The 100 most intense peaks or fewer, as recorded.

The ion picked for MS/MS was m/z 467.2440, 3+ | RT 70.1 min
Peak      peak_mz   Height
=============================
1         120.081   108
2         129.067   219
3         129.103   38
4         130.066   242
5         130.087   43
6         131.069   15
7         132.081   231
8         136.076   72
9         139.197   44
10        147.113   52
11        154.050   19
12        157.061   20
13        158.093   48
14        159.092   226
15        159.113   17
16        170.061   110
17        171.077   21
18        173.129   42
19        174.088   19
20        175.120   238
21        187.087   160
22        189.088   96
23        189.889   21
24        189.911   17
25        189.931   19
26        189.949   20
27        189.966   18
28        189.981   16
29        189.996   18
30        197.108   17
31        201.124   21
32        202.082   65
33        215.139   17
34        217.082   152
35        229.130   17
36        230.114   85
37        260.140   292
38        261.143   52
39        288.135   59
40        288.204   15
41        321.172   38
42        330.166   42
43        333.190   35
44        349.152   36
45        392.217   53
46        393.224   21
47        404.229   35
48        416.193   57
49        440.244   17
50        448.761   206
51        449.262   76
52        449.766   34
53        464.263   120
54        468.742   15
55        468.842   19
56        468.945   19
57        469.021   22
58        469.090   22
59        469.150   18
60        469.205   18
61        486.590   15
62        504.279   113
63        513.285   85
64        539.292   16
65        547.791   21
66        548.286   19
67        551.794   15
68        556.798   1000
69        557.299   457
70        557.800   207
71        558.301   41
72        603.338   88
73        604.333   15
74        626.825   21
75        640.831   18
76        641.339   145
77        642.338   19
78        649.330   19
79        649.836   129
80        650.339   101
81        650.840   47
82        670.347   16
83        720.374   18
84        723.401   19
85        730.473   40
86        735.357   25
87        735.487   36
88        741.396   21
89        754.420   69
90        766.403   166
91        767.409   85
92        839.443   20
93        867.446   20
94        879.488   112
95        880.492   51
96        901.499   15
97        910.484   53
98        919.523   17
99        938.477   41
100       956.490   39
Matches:
1. TWSELYRAFAR, confident, 99%
PTMs: none
Cleavages seen: 7 of 10
Order taken from the database: Y6-R7, A8-A10
Assignments: 120.08: Imm-F; 136.08: Imm-Y; 158.09: y1-NH3; 159.09: Imm-W; 175.12: y1; 189.09: internal SE-CO; 217.08: internal SE; 229.13: y2-NH3; 260.14: a2; 261.14: a2 13C; 288.14: b2; 330.17: internal SEL; 392.22: y6++; 440.24: y7-NH3++; 448.76: y7++; 449.26: y7++ 13C; 449.77: y7++ 13C2; 464.26: y4; 504.28: y8-H2O++; 513.29: y8++; 547.79: y9-H2O++; 556.80: y9++; 557.30: y9++ 13C; 557.80: y9++ 13C2; 558.30: y9++ 13C3; 603.34: y5-NH3; 640.83: y10-H2O++; 649.84: y10++; 650.34: y10++ 13C; 650.84: y10++ 13C2; 766.40: y6-NH3; 767.41: y6-NH3 13C; 879.49: y7-NH3; 880.49: y7-NH3 13C

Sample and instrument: Sampled organism(s): Homo sapiens. Digestion: trypsin. MS instrument: Q Exactive HF | fragmentation: HCD.